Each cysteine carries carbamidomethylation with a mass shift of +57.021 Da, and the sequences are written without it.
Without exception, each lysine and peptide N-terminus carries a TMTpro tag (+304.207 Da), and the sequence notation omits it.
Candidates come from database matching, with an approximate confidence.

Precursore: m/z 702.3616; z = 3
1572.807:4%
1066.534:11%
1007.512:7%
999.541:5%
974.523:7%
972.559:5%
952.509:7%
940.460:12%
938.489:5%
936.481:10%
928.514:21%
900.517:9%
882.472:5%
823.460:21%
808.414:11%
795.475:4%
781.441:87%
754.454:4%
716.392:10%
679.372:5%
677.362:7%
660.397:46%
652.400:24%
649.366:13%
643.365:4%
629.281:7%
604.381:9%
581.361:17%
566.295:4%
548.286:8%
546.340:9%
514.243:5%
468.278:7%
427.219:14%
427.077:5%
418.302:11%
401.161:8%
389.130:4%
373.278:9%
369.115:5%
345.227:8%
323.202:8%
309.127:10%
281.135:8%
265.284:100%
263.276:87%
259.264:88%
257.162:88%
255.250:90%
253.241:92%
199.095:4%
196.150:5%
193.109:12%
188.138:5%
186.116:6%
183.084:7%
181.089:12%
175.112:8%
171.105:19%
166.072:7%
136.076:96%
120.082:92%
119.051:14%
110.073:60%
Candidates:
1. IQGGYENVPTIDIHMN (highly likely)
Modified residues: only the fixed ones
Intensity explained: 23%
Bond coverage: 9 of 15
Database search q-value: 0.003
Cleavage: one end was not made by the enzyme
Peak assignments: 110.073 H immonium | 136.076 Y immonium | 401.161 y3 | 418.302 b1 | 427.219 int PTID | 514.243 y4 | 629.281 y5 | 643.365 b4-NH3 | 660.397 b4 | 677.362 int PTIDIH | 795.475 a5 | 823.460 b5 | 940.460 y8 | 952.509 b6 | 1066.534 b7

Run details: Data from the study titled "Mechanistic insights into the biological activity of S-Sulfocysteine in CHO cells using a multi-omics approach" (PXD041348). organism=Cricetulus griseus. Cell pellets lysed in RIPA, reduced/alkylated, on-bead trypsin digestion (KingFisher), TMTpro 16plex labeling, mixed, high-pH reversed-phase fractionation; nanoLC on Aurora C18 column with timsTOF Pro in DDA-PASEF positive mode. Conditions of this sample: run type: fraction series; strain: CHO-K1 GS; material: cells; extract: tryptic peptides, high pH reversed-phase fraction; fraction: fraction 2. Cleaved with trypsin. Mass spectrometer: timsTOF Pro.